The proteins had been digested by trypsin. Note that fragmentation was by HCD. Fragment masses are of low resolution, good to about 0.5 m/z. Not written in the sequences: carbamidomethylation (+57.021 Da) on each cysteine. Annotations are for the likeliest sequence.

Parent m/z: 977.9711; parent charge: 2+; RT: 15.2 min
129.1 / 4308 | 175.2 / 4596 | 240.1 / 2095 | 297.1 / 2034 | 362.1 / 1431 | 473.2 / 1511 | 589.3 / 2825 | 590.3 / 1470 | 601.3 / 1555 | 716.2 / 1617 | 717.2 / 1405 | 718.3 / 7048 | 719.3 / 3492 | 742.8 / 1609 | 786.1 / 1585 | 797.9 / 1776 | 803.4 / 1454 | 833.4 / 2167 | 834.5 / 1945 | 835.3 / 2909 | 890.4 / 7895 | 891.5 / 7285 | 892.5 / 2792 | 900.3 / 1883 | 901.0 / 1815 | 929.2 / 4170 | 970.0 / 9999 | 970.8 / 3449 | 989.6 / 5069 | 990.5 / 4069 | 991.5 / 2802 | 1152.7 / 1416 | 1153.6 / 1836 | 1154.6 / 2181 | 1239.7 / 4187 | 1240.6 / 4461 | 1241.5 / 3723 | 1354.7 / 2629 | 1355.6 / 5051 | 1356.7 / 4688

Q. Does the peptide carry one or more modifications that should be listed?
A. No, none.

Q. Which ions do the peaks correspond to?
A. y1 175.2; y5 589.3; y6 718.3; y7 833.4; y8 890.4; y9 989.6; y10 1152.7; y11 1239.7; y12 1354.7; y16^2 900.3; b5 473.2; b6 601.3; b7 716.2; b8 803.4; a2 129.1; y5 isotope 590.3; y6 isotope 719.3; y9 isotope 990.5

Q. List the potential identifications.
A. VGMGQKDSYVGDEAQSKR
Assignment confidence: very strong, 99%
Competing matches: none in contention

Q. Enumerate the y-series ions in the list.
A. y1, y5, y6, y7, y8, y9, y10, y11, y12 and y16.

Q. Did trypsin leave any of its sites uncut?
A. 2, on the C-terminal side of K6 and K17.

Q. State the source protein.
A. Actin, alpha skeletal muscle (ACTA1, P68137), residues 47 to 64 (other genes whose proteins hold it: 27).